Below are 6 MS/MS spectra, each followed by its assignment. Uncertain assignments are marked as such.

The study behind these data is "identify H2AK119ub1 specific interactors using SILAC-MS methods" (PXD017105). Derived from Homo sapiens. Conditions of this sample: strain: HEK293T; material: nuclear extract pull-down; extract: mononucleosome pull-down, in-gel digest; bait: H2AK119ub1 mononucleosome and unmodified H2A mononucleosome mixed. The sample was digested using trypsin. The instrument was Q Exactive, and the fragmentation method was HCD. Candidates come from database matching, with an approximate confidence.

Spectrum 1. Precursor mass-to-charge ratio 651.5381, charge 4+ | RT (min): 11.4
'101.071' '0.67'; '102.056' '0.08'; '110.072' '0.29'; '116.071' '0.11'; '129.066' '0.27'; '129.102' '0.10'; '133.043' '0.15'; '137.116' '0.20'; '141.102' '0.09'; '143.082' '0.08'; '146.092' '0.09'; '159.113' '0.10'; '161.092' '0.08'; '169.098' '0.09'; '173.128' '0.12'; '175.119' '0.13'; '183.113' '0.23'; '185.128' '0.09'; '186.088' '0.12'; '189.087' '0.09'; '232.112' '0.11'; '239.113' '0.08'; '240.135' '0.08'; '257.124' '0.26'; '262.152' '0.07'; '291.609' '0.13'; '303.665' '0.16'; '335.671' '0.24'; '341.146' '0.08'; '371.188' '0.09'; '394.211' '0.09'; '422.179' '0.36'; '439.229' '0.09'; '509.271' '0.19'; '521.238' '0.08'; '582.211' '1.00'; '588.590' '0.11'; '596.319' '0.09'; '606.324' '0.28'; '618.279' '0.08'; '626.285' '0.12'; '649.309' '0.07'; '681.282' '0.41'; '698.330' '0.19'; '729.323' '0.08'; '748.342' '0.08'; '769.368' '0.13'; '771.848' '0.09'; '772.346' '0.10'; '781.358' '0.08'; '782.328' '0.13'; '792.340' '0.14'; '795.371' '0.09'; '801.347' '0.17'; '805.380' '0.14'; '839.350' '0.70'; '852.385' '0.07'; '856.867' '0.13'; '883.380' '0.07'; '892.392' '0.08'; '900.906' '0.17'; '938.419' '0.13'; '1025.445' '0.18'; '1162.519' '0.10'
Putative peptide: AGQVM[Carbamidomethyl]C[Carbamidomethyl]VAQGSGHTHSVGTVC[Carbamidomethyl]C[Carbamidomethyl]SR, toss-up; AGQVMC[Carbamidomethyl]VAQGSGH[Carbamidomethyl]THSVGTVC[Carbamidomethyl]C[Carbamidomethyl]SR, long shot; [Carbamidomethyl]-AGQVMC[Carbamidomethyl]VAQGSGHTHSVGTVC[Carbamidomethyl]C[Carbamidomethyl]SR, long shot
Observed mass: 2602.123 Da
Peak identities for the leading candidate:
'101.071' '0.67' <a2>; '102.056' '0.08' <?>; '110.072' '0.29' <immonium H>; '116.071' '0.11' <?>; '129.066' '0.27' <b2>; '129.102' '0.10' <?>; '133.043' '0.15' <immonium C(cam)>; '137.116' '0.20' <?>; '141.102' '0.09' <?>; '143.082' '0.08' <?>; '146.092' '0.09' <?>; '159.113' '0.10' <?>; '161.092' '0.08' <?>; '169.098' '0.09' <?>; '173.128' '0.12' <?>; '175.119' '0.13' <y1>; '183.113' '0.23' <?>; '185.128' '0.09' <?>; '186.088' '0.12' <int GQ>; '189.087' '0.09' <?>; '232.112' '0.11' <?>; '239.113' '0.08' <b3-H2O>; '240.135' '0.08' <?>; '257.124' '0.26' <b3>; '262.152' '0.07' <y2>; '291.609' '0.13' <y4++>; '303.665' '0.16' <?>; '335.671' '0.24' <?>; '341.146' '0.08' <y5++>; '371.188' '0.09' <?>; '394.211' '0.09' <?>; '422.179' '0.36' <y3>; '439.229' '0.09' <?>; '509.271' '0.19' <?>; '521.238' '0.08' <?>; '582.211' '1.00' <y4>; '588.590' '0.11' <?>; '596.319' '0.09' <?>; '606.324' '0.28' <?>; '618.279' '0.08' <?>; '626.285' '0.12' <?>; '649.309' '0.07' <?>; '681.282' '0.41' <y5>; '698.330' '0.19' <?>; '729.323' '0.08' <y13++>; '748.342' '0.08' <?>; '769.368' '0.13' <?>; '771.848' '0.09' <?>; '772.346' '0.10' <?>; '781.358' '0.08' <?>; '782.328' '0.13' <y6>; '792.340' '0.14' <y15-H2O++>; '795.371' '0.09' <?>; '801.347' '0.17' <y15++>; '805.380' '0.14' <?>; '839.350' '0.70' <y7>; '852.385' '0.07' <?>; '856.867' '0.13' <y16-NH3++>; '883.380' '0.07' <?>; '892.392' '0.08' <y17-NH3++>; '900.906' '0.17' <y17++>; '938.419' '0.13' <y8>; '1025.445' '0.18' <y9>; '1162.519' '0.10' <y10>

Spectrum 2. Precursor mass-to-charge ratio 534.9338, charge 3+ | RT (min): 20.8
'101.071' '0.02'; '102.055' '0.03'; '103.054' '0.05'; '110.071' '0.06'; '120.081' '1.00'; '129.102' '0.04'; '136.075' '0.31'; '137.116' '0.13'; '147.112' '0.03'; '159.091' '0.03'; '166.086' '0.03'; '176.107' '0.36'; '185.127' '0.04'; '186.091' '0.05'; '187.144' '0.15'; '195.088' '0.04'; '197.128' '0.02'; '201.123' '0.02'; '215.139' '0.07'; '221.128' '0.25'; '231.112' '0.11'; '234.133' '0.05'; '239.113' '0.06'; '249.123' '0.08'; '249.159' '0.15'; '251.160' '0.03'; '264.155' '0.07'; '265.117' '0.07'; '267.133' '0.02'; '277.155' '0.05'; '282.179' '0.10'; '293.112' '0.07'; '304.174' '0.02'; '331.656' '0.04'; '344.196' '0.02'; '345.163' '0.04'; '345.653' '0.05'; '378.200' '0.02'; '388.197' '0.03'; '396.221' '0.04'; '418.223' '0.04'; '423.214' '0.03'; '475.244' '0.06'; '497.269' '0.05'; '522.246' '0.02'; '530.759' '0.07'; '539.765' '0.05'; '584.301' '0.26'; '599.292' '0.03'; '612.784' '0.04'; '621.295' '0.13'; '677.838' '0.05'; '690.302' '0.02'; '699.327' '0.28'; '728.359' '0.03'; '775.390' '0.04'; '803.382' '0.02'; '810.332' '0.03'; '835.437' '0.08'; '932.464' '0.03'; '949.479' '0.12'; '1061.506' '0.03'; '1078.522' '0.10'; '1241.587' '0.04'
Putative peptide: FTLYENK[Label:13C(6)15N(2)]DSTNPR[Label:13C(6)15N(4)], near certain
Molecular formula: C57[13C]12H105N13[15N]6O24
Protein's organism: Homo sapiens
Observed mass: 1601.780 Da
Peak identities:
'101.071' '0.02' <?>; '102.055' '0.03' <immonium E>; '103.054' '0.05' <?>; '110.071' '0.06' <?>; '120.081' '1.00' <immonium F>; '129.102' '0.04' <?>; '136.075' '0.31' <immonium Y>; '137.116' '0.13' <?>; '147.112' '0.03' <?>; '159.091' '0.03' <?>; '166.086' '0.03' <?>; '176.107' '0.36' <?>; '185.127' '0.04' <y1>; '186.091' '0.05' <?>; '187.144' '0.15' <int TL-CO>; '195.088' '0.04' <?>; '197.128' '0.02' <int TL-H2O>; '201.123' '0.02' <?>; '215.139' '0.07' <int TL>; '221.128' '0.25' <a2>; '231.112' '0.11' <b2-H2O>; '234.133' '0.05' <?>; '239.113' '0.06' <?>; '249.123' '0.08' <b2>; '249.159' '0.15' <int LY-CO>; '251.160' '0.03' <int NK[Label:13C(6)15N(2)]>; '264.155' '0.07' <?>; '265.117' '0.07' <int YE-CO>; '267.133' '0.02' <?>; '277.155' '0.05' <int LY>; '282.179' '0.10' <y2>; '293.112' '0.07' <int YE>; '304.174' '0.02' <?>; '331.656' '0.04' <?>; '344.196' '0.02' <b3-H2O>; '345.163' '0.04' <?>; '345.653' '0.05' <?>; '378.200' '0.02' <int TLY>; '388.197' '0.03' <?>; '396.221' '0.04' <y3>; '418.223' '0.04' <y7++>; '423.214' '0.03' <?>; '475.244' '0.06' <y8++>; '497.269' '0.05' <y4>; '522.246' '0.02' <?>; '530.759' '0.07' <y9-H2O++>; '539.765' '0.05' <y9++>; '584.301' '0.26' <y5>; '599.292' '0.03' <?>; '612.784' '0.04' <y10-NH3++>; '621.295' '0.13' <y10++>; '677.838' '0.05' <y11++>; '690.302' '0.02' <?>; '699.327' '0.28' <y6>; '728.359' '0.03' <y12++>; '775.390' '0.04' <?>; '803.382' '0.02' <?>; '810.332' '0.03' <?>; '835.437' '0.08' <y7>; '932.464' '0.03' <?>; '949.479' '0.12' <y8>; '1061.506' '0.03' <?>; '1078.522' '0.10' <y9>; '1241.587' '0.04' <y10>

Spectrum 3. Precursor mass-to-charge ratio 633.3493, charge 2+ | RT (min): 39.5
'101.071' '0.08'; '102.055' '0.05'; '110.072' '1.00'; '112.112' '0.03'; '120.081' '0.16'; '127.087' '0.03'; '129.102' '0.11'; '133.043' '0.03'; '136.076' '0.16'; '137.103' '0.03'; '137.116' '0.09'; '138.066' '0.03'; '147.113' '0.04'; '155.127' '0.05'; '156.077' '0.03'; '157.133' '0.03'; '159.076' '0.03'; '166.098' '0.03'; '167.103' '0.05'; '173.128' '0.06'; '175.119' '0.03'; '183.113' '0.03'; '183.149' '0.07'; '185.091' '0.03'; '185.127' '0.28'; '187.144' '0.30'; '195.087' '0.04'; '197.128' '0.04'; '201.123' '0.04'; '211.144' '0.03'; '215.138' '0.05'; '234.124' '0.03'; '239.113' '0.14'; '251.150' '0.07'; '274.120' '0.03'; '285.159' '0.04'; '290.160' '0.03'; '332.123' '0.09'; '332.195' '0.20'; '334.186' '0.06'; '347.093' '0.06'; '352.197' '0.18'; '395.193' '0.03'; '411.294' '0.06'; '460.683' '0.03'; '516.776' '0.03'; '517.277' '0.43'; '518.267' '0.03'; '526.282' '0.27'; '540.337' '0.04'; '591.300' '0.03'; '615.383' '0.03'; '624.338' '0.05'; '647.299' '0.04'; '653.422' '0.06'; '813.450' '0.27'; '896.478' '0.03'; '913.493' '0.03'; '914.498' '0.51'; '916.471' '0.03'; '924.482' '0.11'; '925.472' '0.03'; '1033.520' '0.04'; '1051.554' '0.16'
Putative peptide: TLHTC[Carbamidomethyl]LELLR[Label:13C(6)15N(4)], near certain
Molecular formula: C48[13C]6H94N12[15N]4O16S
Protein's organism: Homo sapiens
Observed mass: 1264.684 Da
Peak identities:
'101.071' '0.08' <?>; '102.055' '0.05' <immonium E>; '110.072' '1.00' <immonium H>; '112.112' '0.03' <?>; '120.081' '0.16' <?>; '127.087' '0.03' <?>; '129.102' '0.11' <?>; '133.043' '0.03' <immonium C(cam)>; '136.076' '0.16' <?>; '137.103' '0.03' <?>; '137.116' '0.09' <?>; '138.066' '0.03' <?>; '147.113' '0.04' <?>; '155.127' '0.05' <?>; '156.077' '0.03' <?>; '157.133' '0.03' <?>; '159.076' '0.03' <?>; '166.098' '0.03' <?>; '167.103' '0.05' <?>; '173.128' '0.06' <?>; '175.119' '0.03' <?>; '183.113' '0.03' <?>; '183.149' '0.07' <?>; '185.091' '0.03' <?>; '185.127' '0.28' <y1>; '187.144' '0.30' <a2>; '195.087' '0.04' <?>; '197.128' '0.04' <b2-H2O>; '201.123' '0.04' <?>; '211.144' '0.03' <?>; '215.138' '0.05' <b2>; '234.124' '0.03' <?>; '239.113' '0.14' <int HT>; '251.150' '0.07' <int LH>; '274.120' '0.03' <int C[Carbamidomethyl]L>; '285.159' '0.04' <?>; '290.160' '0.03' <?>; '332.123' '0.09' <?>; '332.195' '0.20' <?>; '334.186' '0.06' <b3-H2O>; '347.093' '0.06' <?>; '352.197' '0.18' <b3>; '395.193' '0.03' <?>; '411.294' '0.06' <y3>; '460.683' '0.03' <?>; '516.776' '0.03' <?>; '517.277' '0.43' <y8-H2O++>; '518.267' '0.03' <?>; '526.282' '0.27' <y8++>; '540.337' '0.04' <y4>; '591.300' '0.03' <?>; '615.383' '0.03' <?>; '624.338' '0.05' <precursor-H2O++>; '647.299' '0.04' <?>; '653.422' '0.06' <y5>; '813.450' '0.27' <y6>; '896.478' '0.03' <?>; '913.493' '0.03' <?>; '914.498' '0.51' <y7>; '916.471' '0.03' <?>; '924.482' '0.11' <?>; '925.472' '0.03' <?>; '1033.520' '0.04' <?>; '1051.554' '0.16' <y8>

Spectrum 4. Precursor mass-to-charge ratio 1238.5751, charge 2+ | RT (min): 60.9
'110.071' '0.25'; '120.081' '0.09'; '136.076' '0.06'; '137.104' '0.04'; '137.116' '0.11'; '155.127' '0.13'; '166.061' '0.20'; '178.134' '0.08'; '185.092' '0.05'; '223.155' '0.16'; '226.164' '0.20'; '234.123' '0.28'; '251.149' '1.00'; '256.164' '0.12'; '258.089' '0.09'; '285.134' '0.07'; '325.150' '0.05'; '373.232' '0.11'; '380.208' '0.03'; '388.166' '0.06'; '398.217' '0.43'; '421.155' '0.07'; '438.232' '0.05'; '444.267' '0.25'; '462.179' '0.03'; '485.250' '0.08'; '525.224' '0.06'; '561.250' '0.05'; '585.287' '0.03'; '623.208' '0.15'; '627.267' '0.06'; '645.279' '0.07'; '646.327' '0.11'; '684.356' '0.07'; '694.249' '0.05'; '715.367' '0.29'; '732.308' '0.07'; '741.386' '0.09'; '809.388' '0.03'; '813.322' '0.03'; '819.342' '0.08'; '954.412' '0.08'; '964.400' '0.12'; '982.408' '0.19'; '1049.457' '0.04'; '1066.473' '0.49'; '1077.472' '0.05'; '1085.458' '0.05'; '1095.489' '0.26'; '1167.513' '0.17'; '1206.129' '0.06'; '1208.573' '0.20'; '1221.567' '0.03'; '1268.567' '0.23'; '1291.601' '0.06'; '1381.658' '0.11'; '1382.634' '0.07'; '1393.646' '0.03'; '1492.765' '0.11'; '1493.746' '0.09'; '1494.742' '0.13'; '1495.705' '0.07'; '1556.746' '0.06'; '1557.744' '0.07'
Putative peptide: LHFSC[Carbamidomethyl]SSYLITTPC[Carbamidomethyl]YSDAFAK[Label:13C(6)15N(2)], near certain
Molecular formula: C105[13C]6H162N24[15N]2O34S2
Protein's organism: Homo sapiens
Observed mass: 2475.136 Da
Peak identities:
'110.071' '0.25' <immonium H>; '120.081' '0.09' <immonium F>; '136.076' '0.06' <immonium Y>; '137.104' '0.04' <?>; '137.116' '0.11' <y1-H2O>; '155.127' '0.13' <y1>; '166.061' '0.20' <?>; '178.134' '0.08' <?>; '185.092' '0.05' <?>; '223.155' '0.16' <a2>; '226.164' '0.20' <y2>; '234.123' '0.28' <?>; '251.149' '1.00' <b2>; '256.164' '0.12' <?>; '258.089' '0.09' <int PC[Carbamidomethyl]>; '285.134' '0.07' <int HF>; '325.150' '0.05' <?>; '373.232' '0.11' <y3>; '380.208' '0.03' <b3-H2O>; '388.166' '0.06' <?>; '398.217' '0.43' <b3>; '421.155' '0.07' <int PC[Carbamidomethyl]Y>; '438.232' '0.05' <?>; '444.267' '0.25' <y4>; '462.179' '0.03' <?>; '485.250' '0.08' <b4>; '525.224' '0.06' <?>; '561.250' '0.05' <?>; '585.287' '0.03' <?>; '623.208' '0.15' <int PC[Carbamidomethyl]YSD>; '627.267' '0.06' <b5-H2O>; '645.279' '0.07' <b5>; '646.327' '0.11' <y6>; '684.356' '0.07' <?>; '694.249' '0.05' <int PC[Carbamidomethyl]YSDA>; '715.367' '0.29' <?>; '732.308' '0.07' <b6>; '741.386' '0.09' <?>; '809.388' '0.03' <y7>; '813.322' '0.03' <?>; '819.342' '0.08' <b7>; '954.412' '0.08' <a8>; '964.400' '0.12' <b8-H2O>; '982.408' '0.19' <b8>; '1049.457' '0.04' <?>; '1066.473' '0.49' <y9>; '1077.472' '0.05' <b9-H2O>; '1085.458' '0.05' <?>; '1095.489' '0.26' <b9>; '1167.513' '0.17' <y10>; '1206.129' '0.06' <?>; '1208.573' '0.20' <b10>; '1221.567' '0.03' <?>; '1268.567' '0.23' <y11>; '1291.601' '0.06' <b11-H2O>; '1381.658' '0.11' <y12>; '1382.634' '0.07' <?>; '1393.646' '0.03' <?>; '1492.765' '0.11' <?>; '1493.746' '0.09' <?>; '1494.742' '0.13' <y13>; '1495.705' '0.07' <?>; '1556.746' '0.06' <?>; '1557.744' '0.07' <?>

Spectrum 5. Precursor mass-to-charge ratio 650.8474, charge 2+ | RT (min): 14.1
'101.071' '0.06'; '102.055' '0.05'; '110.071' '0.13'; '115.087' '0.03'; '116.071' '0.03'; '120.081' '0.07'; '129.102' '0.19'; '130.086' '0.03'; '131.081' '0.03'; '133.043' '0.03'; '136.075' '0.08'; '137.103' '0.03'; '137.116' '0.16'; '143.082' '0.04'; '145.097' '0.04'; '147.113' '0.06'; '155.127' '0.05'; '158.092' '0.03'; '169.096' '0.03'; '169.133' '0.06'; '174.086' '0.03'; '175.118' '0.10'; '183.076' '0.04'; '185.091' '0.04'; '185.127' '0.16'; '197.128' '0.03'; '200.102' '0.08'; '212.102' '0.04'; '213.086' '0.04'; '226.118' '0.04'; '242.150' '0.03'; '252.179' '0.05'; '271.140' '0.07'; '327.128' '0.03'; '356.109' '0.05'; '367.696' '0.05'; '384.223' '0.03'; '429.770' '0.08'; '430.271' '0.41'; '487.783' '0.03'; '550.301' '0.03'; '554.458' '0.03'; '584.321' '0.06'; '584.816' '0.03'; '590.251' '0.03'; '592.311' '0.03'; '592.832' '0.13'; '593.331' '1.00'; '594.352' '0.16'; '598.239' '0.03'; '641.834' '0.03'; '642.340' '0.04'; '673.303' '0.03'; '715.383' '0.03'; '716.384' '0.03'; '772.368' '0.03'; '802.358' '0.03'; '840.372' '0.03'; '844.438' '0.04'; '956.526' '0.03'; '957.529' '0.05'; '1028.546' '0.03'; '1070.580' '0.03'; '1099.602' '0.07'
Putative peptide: DPNDVR[Label:13C(6)15N(4)]PIQAR[Label:13C(6)15N(4)], near certain
Molecular formula: C41[13C]12H89N11[15N]8O18
Protein's organism: Homo sapiens
Observed mass: 1299.680 Da
Peak identities:
'101.071' '0.06' <immonium Q>; '102.055' '0.05' <?>; '110.071' '0.13' <?>; '115.087' '0.03' <?>; '116.071' '0.03' <?>; '120.081' '0.07' <?>; '129.102' '0.19' <?>; '130.086' '0.03' <?>; '131.081' '0.03' <?>; '133.043' '0.03' <?>; '136.075' '0.08' <?>; '137.103' '0.03' <?>; '137.116' '0.16' <?>; '143.082' '0.04' <?>; '145.097' '0.04' <?>; '147.113' '0.06' <?>; '155.127' '0.05' <?>; '158.092' '0.03' <?>; '169.096' '0.03' <?>; '169.133' '0.06' <?>; '174.086' '0.03' <?>; '175.118' '0.10' <?>; '183.076' '0.04' <?>; '185.091' '0.04' <a2>; '185.127' '0.16' <y1>; '197.128' '0.03' <?>; '200.102' '0.08' <int QA>; '212.102' '0.04' <int PN>; '213.086' '0.04' <b2>; '226.118' '0.04' <?>; '242.150' '0.03' <int IQ>; '252.179' '0.05' <?>; '271.140' '0.07' <?>; '327.128' '0.03' <b3>; '356.109' '0.05' <?>; '367.696' '0.05' <?>; '384.223' '0.03' <y3>; '429.770' '0.08' <?>; '430.271' '0.41' <y7++>; '487.783' '0.03' <y8++>; '550.301' '0.03' <?>; '554.458' '0.03' <?>; '584.321' '0.06' <y10-H2O++>; '584.816' '0.03' <y10-NH3++>; '590.251' '0.03' <?>; '592.311' '0.03' <?>; '592.832' '0.13' <?>; '593.331' '1.00' <y10++>; '594.352' '0.16' <y5>; '598.239' '0.03' <?>; '641.834' '0.03' <precursor-H2O++>; '642.340' '0.04' <precursor-H2O++ isotope>; '673.303' '0.03' <?>; '715.383' '0.03' <?>; '716.384' '0.03' <?>; '772.368' '0.03' <?>; '802.358' '0.03' <?>; '840.372' '0.03' <?>; '844.438' '0.04' <?>; '956.526' '0.03' <?>; '957.529' '0.05' <y8-NH3>; '1028.546' '0.03' <?>; '1070.580' '0.03' <?>; '1099.602' '0.07' <?>

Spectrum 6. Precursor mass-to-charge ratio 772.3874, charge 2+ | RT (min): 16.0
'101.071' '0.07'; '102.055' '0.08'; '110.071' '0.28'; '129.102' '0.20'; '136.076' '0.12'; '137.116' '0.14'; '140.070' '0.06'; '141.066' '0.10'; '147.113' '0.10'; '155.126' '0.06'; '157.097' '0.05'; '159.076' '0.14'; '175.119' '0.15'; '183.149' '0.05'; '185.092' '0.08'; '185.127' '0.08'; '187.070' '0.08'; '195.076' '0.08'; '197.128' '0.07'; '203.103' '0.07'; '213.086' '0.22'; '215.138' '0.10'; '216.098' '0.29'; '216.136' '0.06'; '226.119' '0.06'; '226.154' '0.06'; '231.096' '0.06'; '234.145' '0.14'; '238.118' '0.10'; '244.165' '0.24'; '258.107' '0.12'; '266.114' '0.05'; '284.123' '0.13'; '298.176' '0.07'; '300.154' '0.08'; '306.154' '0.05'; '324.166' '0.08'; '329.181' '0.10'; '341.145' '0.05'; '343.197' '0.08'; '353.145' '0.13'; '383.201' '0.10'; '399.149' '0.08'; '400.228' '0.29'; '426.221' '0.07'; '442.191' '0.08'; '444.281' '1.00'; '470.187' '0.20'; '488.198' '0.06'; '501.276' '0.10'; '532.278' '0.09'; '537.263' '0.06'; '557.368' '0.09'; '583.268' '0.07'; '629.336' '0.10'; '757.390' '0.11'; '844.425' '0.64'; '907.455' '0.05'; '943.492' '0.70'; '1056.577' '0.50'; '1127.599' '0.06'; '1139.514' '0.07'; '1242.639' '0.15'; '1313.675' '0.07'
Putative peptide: ETAN[Deamidated]AIVSQQTPQR, near certain
Molecular formula: C63H106N20O25
Protein's organism: Homo sapiens
Observed mass: 1542.760 Da
Peak identities:
'101.071' '0.07' <immonium Q>; '102.055' '0.08' <a1>; '110.071' '0.28' <?>; '129.102' '0.20' <?>; '136.076' '0.12' <?>; '137.116' '0.14' <?>; '140.070' '0.06' <?>; '141.066' '0.10' <?>; '147.113' '0.10' <?>; '155.126' '0.06' <?>; '157.097' '0.05' <?>; '159.076' '0.14' <int AN[Deamidated]-CO>; '175.119' '0.15' <y1>; '183.149' '0.05' <?>; '185.092' '0.08' <?>; '185.127' '0.08' <int AI>; '187.070' '0.08' <int AN[Deamidated]>; '195.076' '0.08' <?>; '197.128' '0.07' <?>; '203.103' '0.07' <a2>; '213.086' '0.22' <b2-H2O>; '215.138' '0.10' <?>; '216.098' '0.29' <int SQ>; '216.136' '0.06' <?>; '226.119' '0.06' <int PQ>; '226.154' '0.06' <?>; '231.096' '0.06' <b2>; '234.145' '0.14' <?>; '238.118' '0.10' <?>; '244.165' '0.24' <?>; '258.107' '0.12' <int AN[Deamidated]A>; '266.114' '0.05' <?>; '284.123' '0.13' <b3-H2O>; '298.176' '0.07' <?>; '300.154' '0.08' <int N[Deamidated]AI>; '306.154' '0.05' <?>; '324.166' '0.08' <?>; '329.181' '0.10' <?>; '341.145' '0.05' <?>; '343.197' '0.08' <?>; '353.145' '0.13' <?>; '383.201' '0.10' <y3-NH3>; '399.149' '0.08' <b4-H2O>; '400.228' '0.29' <y3>; '426.221' '0.07' <?>; '442.191' '0.08' <?>; '444.281' '1.00' <?>; '470.187' '0.20' <b5-H2O>; '488.198' '0.06' <b5>; '501.276' '0.10' <y4>; '532.278' '0.09' <?>; '537.263' '0.06' <?>; '557.368' '0.09' <?>; '583.268' '0.07' <b6-H2O>; '629.336' '0.10' <y5>; '757.390' '0.11' <y6>; '844.425' '0.64' <y7>; '907.455' '0.05' <?>; '943.492' '0.70' <y8>; '1056.577' '0.50' <y9>; '1127.599' '0.06' <?>; '1139.514' '0.07' <?>; '1242.639' '0.15' <y11>; '1313.675' '0.07' <y12>